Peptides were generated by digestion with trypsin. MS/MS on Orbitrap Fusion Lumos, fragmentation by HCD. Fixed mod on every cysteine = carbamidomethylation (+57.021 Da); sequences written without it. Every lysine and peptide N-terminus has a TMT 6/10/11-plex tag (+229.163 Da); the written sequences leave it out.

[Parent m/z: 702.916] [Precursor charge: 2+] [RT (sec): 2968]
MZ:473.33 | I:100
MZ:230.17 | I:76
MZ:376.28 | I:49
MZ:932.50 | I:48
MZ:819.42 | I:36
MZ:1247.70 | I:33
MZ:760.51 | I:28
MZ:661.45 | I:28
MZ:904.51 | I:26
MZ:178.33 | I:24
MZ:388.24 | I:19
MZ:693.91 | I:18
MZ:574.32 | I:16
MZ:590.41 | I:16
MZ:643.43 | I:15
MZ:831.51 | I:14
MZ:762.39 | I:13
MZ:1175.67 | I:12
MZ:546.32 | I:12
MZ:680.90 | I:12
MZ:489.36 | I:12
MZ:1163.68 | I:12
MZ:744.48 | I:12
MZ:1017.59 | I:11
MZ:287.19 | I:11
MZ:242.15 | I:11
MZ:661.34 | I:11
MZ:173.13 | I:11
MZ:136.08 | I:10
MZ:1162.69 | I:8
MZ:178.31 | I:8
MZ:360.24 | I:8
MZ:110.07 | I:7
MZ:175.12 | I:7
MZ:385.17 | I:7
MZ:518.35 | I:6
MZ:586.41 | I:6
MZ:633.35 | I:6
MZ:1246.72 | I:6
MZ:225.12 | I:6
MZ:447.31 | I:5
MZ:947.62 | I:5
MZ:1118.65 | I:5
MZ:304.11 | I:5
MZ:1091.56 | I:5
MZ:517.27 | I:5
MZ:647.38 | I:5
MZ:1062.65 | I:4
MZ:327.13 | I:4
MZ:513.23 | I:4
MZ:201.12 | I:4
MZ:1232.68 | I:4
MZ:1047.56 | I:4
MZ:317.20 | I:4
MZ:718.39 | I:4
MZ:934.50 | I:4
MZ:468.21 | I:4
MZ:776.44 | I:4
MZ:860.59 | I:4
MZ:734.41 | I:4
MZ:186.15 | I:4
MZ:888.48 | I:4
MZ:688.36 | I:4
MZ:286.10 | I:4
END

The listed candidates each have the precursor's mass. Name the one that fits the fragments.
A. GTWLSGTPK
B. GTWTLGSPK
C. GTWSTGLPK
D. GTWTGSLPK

Option C.

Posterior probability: 99%
Peaks accounted for:
  230.17 cleaved tag
  287.19 b1
  360.24 a2
  376.28 y1
  388.24 b2
  473.33 y2
  546.32 a3
  574.32 b3
  586.41 y3
  643.43 y4
  661.34 b4
  693.91 precursor-H2O 2+
  734.41 a5
  744.48 y5
  762.39 b5
  819.42 b6
  831.51 y6
  904.51 a7
  932.50 b7
  1017.59 y7
  1118.65 y8